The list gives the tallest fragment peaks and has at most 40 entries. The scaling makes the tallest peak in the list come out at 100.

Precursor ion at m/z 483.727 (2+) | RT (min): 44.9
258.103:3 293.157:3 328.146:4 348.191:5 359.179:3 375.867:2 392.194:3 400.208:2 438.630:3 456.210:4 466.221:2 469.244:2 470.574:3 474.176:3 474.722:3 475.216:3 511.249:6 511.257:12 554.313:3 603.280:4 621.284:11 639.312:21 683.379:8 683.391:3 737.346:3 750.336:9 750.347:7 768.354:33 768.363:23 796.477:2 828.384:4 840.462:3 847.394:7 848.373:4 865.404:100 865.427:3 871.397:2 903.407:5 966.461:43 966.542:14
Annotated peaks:
328.146: b3
348.191: y4
456.210: b4
474.722: parent-H2O 2+
475.216: parent-NH3 2+
511.249: y5
639.312: y6
750.347: y7-H2O
768.354: y7
847.394: y8-H2O
848.373: y8-NH3
865.404: y8
Suggested sequence: TPEQYGGSK (0.99)
Molecular formula: C41H63N11O16 | Theoretical neutral mass: 965.4454 Da | Measured neutral mass: 965.439 Da | Specificity: one end was not made by the enzyme | Order taken from the database: G6-K9

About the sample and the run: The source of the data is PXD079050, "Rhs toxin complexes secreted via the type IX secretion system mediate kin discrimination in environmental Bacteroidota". The material is from Chryseobacterium nematophagum. The sample: material: culture supernatant (secreted proteins); time: overnight culture; extract: TCA precipitation. Digested with trypsin. Acquired on timsTOF HT.